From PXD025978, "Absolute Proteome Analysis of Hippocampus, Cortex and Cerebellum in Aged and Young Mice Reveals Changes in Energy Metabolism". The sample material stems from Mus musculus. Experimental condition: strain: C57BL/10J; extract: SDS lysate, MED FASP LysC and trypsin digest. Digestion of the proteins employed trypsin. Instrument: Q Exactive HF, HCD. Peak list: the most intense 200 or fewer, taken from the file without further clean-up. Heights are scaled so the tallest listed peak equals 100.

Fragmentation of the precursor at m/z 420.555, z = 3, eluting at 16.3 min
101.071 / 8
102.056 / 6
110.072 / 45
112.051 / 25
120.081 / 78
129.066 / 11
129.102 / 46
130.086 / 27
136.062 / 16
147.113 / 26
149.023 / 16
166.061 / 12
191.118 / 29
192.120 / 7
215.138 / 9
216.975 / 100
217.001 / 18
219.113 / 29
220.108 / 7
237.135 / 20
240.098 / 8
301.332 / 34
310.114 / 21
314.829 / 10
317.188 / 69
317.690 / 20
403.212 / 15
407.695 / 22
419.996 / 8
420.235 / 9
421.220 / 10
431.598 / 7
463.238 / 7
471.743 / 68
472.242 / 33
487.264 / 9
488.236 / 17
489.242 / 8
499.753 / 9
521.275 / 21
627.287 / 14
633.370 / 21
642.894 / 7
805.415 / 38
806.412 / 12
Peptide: FAVHGDTRATGK
Estimated probability: 0.90
Formula: C54H86N18O17; Source protein: Tubulin polymerization-promoting protein (Tppp, Q7TQD2); Neutral mass: 1258.643 Da; Order not shown by the fragments: F1-A2, G5-D6, T7-G11
What each peak is:
110.072 imm H
120.081 imm F
129.102 y1-H2O
130.086 y1-NH3
147.113 y1
191.118 a2
192.120 a2 M+1
219.113 b2
237.135 internal-VH
310.114 internal-HGD
314.829 y9(3+)
317.188 y6(2+)
317.690 y6(2+) M+1
403.212 y8(2+)
471.743 y9(2+)
472.242 y9(2+) M+1
521.275 y10(2+)
627.287 b6
633.370 y6
805.415 y8
806.412 y8 M+1